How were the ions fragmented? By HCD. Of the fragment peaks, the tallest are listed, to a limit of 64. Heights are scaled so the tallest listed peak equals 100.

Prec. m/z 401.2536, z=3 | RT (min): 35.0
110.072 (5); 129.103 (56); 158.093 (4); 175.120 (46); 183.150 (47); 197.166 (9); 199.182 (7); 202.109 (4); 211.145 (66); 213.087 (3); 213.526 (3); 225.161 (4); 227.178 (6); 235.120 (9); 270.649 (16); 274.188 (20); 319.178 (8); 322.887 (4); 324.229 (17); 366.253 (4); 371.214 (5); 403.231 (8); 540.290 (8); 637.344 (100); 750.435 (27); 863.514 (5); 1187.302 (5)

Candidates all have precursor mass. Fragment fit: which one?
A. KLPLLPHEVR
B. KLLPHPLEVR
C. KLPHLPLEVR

KLPLLPHEVR, listed as A. Matched b and y fragment ions: 9 for A, 4 for B and 4 for C.

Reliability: very strong, 99%
Labelled peaks: {"imm H": 110.072, "y1-NH3": 158.093, "y1": 175.120, "internal-LP-CO": 183.150, "internal-LL-CO": 199.182, "internal-LP": 211.145, "b2-NH3": 225.161, "internal-LL": 227.178, "internal-PH": 235.120, "y4(2+)": 270.649, "y2": 274.188, "y5(2+)": 319.178, "internal-LPL": 324.229, "y3": 403.231, "y4": 540.290, "y5": 637.344, "y6": 750.435, "y7": 863.514}